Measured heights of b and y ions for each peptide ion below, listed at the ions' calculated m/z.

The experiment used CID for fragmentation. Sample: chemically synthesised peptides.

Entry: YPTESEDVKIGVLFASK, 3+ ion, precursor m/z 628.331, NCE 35
234.14  16 <y2>;
261.12  76 <b2>;
283.17  8 <y5²⁺>;
305.18  6 <y3>;
332.71  25 <y6²⁺>;
361.22  11 <y7²⁺>;
362.17  18 <b3>;
417.76  40 <y8²⁺>;
452.25  59 <y4>;
491.21  37 <b4>;
525.24  35 <b9²⁺>;
531.34  1000 <y10²⁺>;
565.33  95 <y5>;
578.25  37 <b5>;
588.85  33 <y11²⁺>;
610.30  359 <b11²⁺>;
653.37  29 <y12²⁺>;
664.40  125 <y6>;
696.89  184 <y13²⁺>;
707.29  43 <b6>;
716.37  55 <b13²⁺>;
721.42  293 <y7>;
761.41  121 <y14²⁺>;
789.91  37 <b14²⁺>;
811.94  681 <y15²⁺>;
822.32  520 <b7>;
825.42  68 <b15²⁺>;
834.51  360 <y8>;
860.46  209 <y16²⁺>;
868.94  48 <b16²⁺>;
921.38  64 <b8>;
962.60  64 <y9>;
1049.48  48 <b9>;
1061.67  13 <y10>;
1162.56  3 <b10>

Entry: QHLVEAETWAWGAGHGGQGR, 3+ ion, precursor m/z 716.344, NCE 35
209.11  1 <y4²⁺>;
232.14  4 <y2>;
237.62  1 <y5²⁺>;
266.12  11 <b2>;
306.15  19 <y6²⁺>;
334.66  23 <y7²⁺>;
360.20  10 <y3>;
370.18  17 <y8²⁺>;
379.21  23 <b3>;
398.69  56 <y9²⁺>;
404.20  3 <b7²⁺>;
417.22  25 <y4>;
474.24  74 <y5>;
478.28  14 <b4>;
491.73  70 <y10²⁺>;
527.25  78 <y11²⁺>;
583.29  26 <b10²⁺>;
607.32  14 <b5>;
611.30  67 <y6>;
620.29  60 <y12²⁺>;
668.32  107 <y7>;
670.82  137 <y13²⁺>;
676.33  15 <b11²⁺>;
678.36  30 <b6>;
704.84  458 <b12²⁺>;
735.34  160 <y14²⁺>;
739.36  35 <y8>;
740.35  15 <b13²⁺>;
768.87  7 <b14²⁺>;
770.86  515 <y15²⁺>;
796.38  91 <y9>;
807.40  9 <b7>;
835.38  1000 <y16²⁺>;
837.39  58 <b15²⁺>;
865.91  16 <b16²⁺>;
884.91  627 <y17²⁺>;
908.45  10 <b8>;
941.45  603 <y18²⁺>;
958.45  17 <b18²⁺>;
982.46  34 <y10>;
986.96  6 <b19²⁺>;
1009.98  21 <y19²⁺>;
1053.50  23 <y11>;
1094.53  3 <b9>;
1165.56  8 <b10>;
1340.62  3 <y13>;
1408.66  1 <b12>;
1536.72  2 <b14>

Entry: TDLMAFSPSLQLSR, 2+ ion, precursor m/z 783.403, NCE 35
262.15  21 <y2>;
330.17  80 <b3>;
375.24  44 <y3>;
400.73  3 <y7²⁺>;
444.25  4 <y8²⁺>;
461.21  51 <b4>;
503.29  81 <y4>;
517.79  5 <y9²⁺>;
532.24  177 <b5>;
553.30  7 <y10²⁺>;
616.38  29 <y5>;
618.82  59 <y11²⁺>;
675.37  82 <y12²⁺>;
679.31  366 <b6>;
703.41  43 <y6>;
732.88  5 <y13²⁺>;
766.34  279 <b7>;
800.46  931 <y7>;
863.40  14 <b8>;
887.49  1000 <y8>;
950.43  10 <b9>;
1034.56  716 <y9>;
1063.51  43 <b10>;
1105.60  367 <y10>;
1191.57  45 <b11>;
1236.64  75 <y11>;
1304.66  43 <b12>;
1349.72  3 <y12>;
1391.69  22 <b13>

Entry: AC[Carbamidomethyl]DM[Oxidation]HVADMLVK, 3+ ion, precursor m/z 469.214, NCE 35
147.11  41 <y1>;
180.14  13 <y3²⁺>;
232.08  109 <b2>;
246.18  29 <y2>;
303.17  13 <y5²⁺>;
316.10  21 <b5²⁺>;
347.10  85 <b3>;
359.27  16 <y3>;
365.64  59 <b6²⁺>;
388.22  214 <y7²⁺>;
401.15  60 <b7²⁺>;
490.31  26 <y4>;
494.14  31 <b4>;
530.27  220 <y9²⁺>;
580.73  105 <b10²⁺>;
587.78  1000 <y10²⁺>;
605.33  50 <y5>;
630.26  74 <b11²⁺>;
631.20  135 <b5>;
667.80  351 <y11²⁺>;
676.37  119 <y6>;
775.44  13 <y7>;
801.30  6 <b7>;
912.50  4 <y8>;
916.33  1 <b8>;
1047.37  4 <b9>;
1059.53  1 <y9>;
1160.45  5 <b10>

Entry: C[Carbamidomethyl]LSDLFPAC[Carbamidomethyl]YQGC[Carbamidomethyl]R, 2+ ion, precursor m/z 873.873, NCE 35
274.12  10 <b2>;
335.15  1 <y2>;
361.15  12 <b3>;
392.17  23 <y3>;
476.18  37 <b4>;
506.21  9 <y8²⁺>;
520.23  22 <y4>;
579.74  8 <y9²⁺>;
589.27  68 <b5>;
636.29  4 <y10²⁺>;
683.29  47 <y5>;
736.33  278 <b6>;
737.32  70 <y12²⁺>;
793.86  3 <y13²⁺>;
833.39  15 <b7>;
843.32  59 <y6>;
904.42  20 <b8>;
914.36  25 <y7>;
1011.41  1000 <y8>;
1064.45  25 <b9>;
1158.48  282 <y9>;
1227.52  19 <b10>;
1271.57  27 <y10>;
1355.58  28 <b11>;
1386.59  21 <y11>;
1412.60  4 <b12>;
1473.62  29 <y12>;
1572.63  10 <b13>

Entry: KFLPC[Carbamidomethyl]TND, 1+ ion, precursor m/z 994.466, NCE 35
276.17  1 <b2>;
349.14  10 <y3>;
389.25  8 <b3>;
486.31  8 <b4>;
509.17  33 <y4>;
606.22  1000 <y5>;
646.34  37 <b5>;
719.30  247 <y6>;
747.39  76 <b6>;
861.43  109 <b7>;
866.37  42 <y7>

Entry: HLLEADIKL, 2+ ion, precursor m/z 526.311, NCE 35
247.14  7 <b4²⁺>;
251.15  226 <b2>;
260.20  152 <y2>;
280.18  13 <y5²⁺>;
344.70  5 <y6²⁺>;
364.23  36 <b3>;
373.28  698 <y3>;
401.24  15 <y7²⁺>;
460.76  344 <b8²⁺>;
488.31  16 <y4>;
493.28  119 <b4>;
559.34  34 <y5>;
564.31  31 <b5>;
679.34  1000 <b6>;
688.39  66 <y6>;
792.43  611 <b7>;
801.47  338 <y7>;
914.56  72 <y8>;
920.52  55 <b8>

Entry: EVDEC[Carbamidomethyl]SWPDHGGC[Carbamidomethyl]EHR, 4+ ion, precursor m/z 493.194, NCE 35
156.59  3 <y2²⁺>;
175.12  14 <y1>;
201.09  22 <y4³⁺>;
220.10  8 <y5³⁺>;
221.11  5 <y3²⁺>;
229.12  15 <b2>;
239.10  2 <y6³⁺>;
284.79  12 <y7³⁺>;
312.18  21 <y2>;
323.13  4 <y8³⁺>;
329.64  8 <y5²⁺>;
344.15  3 <b3>;
355.48  1000 <y9³⁺>;
358.15  33 <y6²⁺>;
426.68  49 <y7²⁺>;
441.22  14 <y3>;
446.52  895 <y11³⁺>;
473.19  62 <b4>;
499.86  6 <y12³⁺>;
532.72  321 <y9²⁺>;
542.88  230 <y13³⁺>;
581.22  485 <y14³⁺>;
601.25  16 <y4>;
614.24  45 <y15³⁺>;
625.76  130 <y10²⁺>;
628.24  10 <b10²⁺>;
633.22  12 <b5>;
658.27  55 <y5>;
669.28  60 <y11²⁺>;
685.26  12 <b12²⁺>;
715.29  15 <y6>;
720.25  15 <b6>;
749.29  26 <y12²⁺>;
765.27  7 <b13²⁺>;
813.81  1 <y13²⁺>;
829.80  4 <b14²⁺>;
852.35  13 <y7>;
871.33  41 <y14²⁺>;
967.38  2 <y8>;
1064.43  1 <y9>

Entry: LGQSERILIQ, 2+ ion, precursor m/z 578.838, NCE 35
171.11  2 <b2>;
260.16  312 <y2>;
299.17  33 <b3>;
336.18  1 <b6²⁺>;
373.24  68 <y3>;
386.20  16 <b4>;
386.24  16 <y6²⁺>;
392.72  5 <b7²⁺>;
449.26  178 <b8²⁺>;
486.33  48 <y4>;
493.79  111 <y8²⁺>;
505.80  336 <b9²⁺>;
515.25  31 <b5>;
522.30  42 <y9²⁺>;
642.43  80 <y5>;
671.35  70 <b6>;
771.47  39 <y6>;
784.43  184 <b7>;
858.50  131 <y7>;
897.52  762 <b8>;
986.56  8 <y8>;
1010.60  1000 <b9>;
1043.58  7 <y9>

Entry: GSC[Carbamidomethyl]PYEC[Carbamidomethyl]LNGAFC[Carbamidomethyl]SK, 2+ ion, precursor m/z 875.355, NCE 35
305.09  31 <b3>;
392.18  5 <y7²⁺>;
394.18  161 <y3>;
402.14  5 <b4>;
541.24  330 <y4>;
565.21  43 <b5>;
593.26  4 <y10²⁺>;
612.28  68 <y5>;
669.30  534 <y6>;
694.25  108 <b6>;
723.31  1000 <y12²⁺>;
783.35  320 <y7>;
803.33  887 <y13²⁺>;
846.84  12 <y14²⁺>;
854.28  119 <b7>;
896.43  130 <y8>;
967.36  131 <b8>;
1056.46  381 <y9>;
1081.41  87 <b9>;
1138.43  25 <b10>;
1185.50  182 <y10>;
1209.47  98 <b11>;
1348.57  43 <y11>;
1356.53  82 <b12>;
1445.62  469 <y12>;
1516.57  45 <b13>;
1603.60  18 <b14>;
1605.65  17 <y13>

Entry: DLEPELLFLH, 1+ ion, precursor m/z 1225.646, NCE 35
358.16  12 <b3>;
416.23  105 <y3>;
455.21  35 <b4>;
529.31  136 <y4>;
584.26  65 <b5>;
642.40  96 <y5>;
697.34  182 <b6>;
771.44  19 <y6>;
810.42  373 <b7>;
868.49  815 <y7>;
957.49  1000 <b8>;
997.54  76 <y8>;
1070.58  890 <b9>;
1110.62  326 <y9>